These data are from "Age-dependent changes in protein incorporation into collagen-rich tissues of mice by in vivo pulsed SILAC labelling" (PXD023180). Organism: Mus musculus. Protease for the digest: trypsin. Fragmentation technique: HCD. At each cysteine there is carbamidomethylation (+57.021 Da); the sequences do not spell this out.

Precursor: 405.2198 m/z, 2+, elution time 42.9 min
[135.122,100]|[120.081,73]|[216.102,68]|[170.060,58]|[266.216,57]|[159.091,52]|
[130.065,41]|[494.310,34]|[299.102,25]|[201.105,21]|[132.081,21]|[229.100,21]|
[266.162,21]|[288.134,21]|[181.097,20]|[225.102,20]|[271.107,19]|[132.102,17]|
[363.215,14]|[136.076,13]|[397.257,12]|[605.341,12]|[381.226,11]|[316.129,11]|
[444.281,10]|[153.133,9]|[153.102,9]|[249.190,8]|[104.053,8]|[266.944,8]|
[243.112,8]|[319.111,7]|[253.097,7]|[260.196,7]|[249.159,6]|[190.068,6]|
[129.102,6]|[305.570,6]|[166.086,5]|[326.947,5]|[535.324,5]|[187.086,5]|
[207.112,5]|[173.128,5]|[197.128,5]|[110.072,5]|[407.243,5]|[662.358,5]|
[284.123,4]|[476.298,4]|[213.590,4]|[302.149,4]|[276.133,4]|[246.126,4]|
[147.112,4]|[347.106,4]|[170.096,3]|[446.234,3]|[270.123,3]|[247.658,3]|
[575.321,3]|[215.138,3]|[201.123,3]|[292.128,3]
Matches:
  MPSPHLK [50%]
Ions assigned:
147.112 y1
260.196 y2
397.257 y3
494.310 y4
247.658 y4^2
229.100 b2
316.129 b3
129.102 y1-18
476.298 y4-18
201.105 a2
288.134 a3
104.053 Imm-M
110.072 Imm-H